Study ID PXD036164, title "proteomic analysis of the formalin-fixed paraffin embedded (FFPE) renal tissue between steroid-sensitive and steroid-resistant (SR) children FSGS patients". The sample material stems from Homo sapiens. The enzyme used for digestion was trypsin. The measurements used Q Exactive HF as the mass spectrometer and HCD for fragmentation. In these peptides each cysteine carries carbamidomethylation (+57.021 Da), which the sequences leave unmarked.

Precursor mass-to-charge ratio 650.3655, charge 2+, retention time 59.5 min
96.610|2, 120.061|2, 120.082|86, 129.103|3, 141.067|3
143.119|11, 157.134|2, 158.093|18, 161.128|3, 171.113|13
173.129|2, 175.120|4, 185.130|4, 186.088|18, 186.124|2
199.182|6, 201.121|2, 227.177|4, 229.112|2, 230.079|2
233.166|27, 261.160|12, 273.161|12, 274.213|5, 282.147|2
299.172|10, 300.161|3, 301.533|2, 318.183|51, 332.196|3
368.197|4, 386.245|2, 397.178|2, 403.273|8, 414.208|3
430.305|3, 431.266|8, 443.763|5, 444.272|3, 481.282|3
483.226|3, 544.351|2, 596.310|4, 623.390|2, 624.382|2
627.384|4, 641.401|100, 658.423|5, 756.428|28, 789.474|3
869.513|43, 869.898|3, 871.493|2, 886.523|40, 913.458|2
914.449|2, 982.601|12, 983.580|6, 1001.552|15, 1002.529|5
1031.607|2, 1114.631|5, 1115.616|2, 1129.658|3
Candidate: NALDPMSVLLAR - 0.99
Molecular formula: C56H98N16O17S | Monoisotopic mass: 1298.7017 Da | Explained intensity: 35% | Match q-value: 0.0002 | From protein: Lysosomal Pro-X carboxypeptidase (PRCP, P42785) | Residues: 463-474 | Species: Homo sapiens | Precursor neutral mass: 1298.716 Da | Order taken from the database: N1-A2, S7-A11
Peaks accounted for:
175.120	y1 +R
658.423	y6
789.474	y7 +M
886.523	y8 +P
443.763	y8 2+
1001.552	y9 +D
1114.631	y10 +L
186.088	b2 +NA
299.172	b3 +L
641.401	y6-NH3
282.147	b3-NH3
397.178	b4-NH3
158.093	a2